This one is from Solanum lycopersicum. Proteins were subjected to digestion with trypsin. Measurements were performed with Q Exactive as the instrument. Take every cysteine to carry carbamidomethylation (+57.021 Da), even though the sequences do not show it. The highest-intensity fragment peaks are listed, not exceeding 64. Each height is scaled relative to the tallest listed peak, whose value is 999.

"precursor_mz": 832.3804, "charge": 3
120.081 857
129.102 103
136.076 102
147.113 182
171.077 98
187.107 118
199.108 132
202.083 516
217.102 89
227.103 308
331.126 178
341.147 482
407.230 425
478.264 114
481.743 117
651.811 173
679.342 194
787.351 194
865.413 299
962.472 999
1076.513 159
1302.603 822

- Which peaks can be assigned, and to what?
  immonium F at 120.081, y1-H2O at 129.102, immonium Y at 136.076, y1 at 147.113, int(PE-CO) at 199.108, b2 at 202.083, int(PE) at 227.103, b3 at 331.126, int(PEN) at 341.147, y3 at 407.230, y4 at 478.264, y8++ at 481.743, y11++ at 651.811, y6 at 679.342, b7 at 787.351, y7 at 865.413, y8 at 962.472, y9 at 1076.513, y11 at 1302.603

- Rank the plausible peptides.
  SNELDDLFSTAPENPWSNAPYK
How sure: confident
Alternative assignments: none found

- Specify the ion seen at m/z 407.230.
  m/z 407.230 is labelled y3, which refers to the last 3 residues (PYK), charge 1+.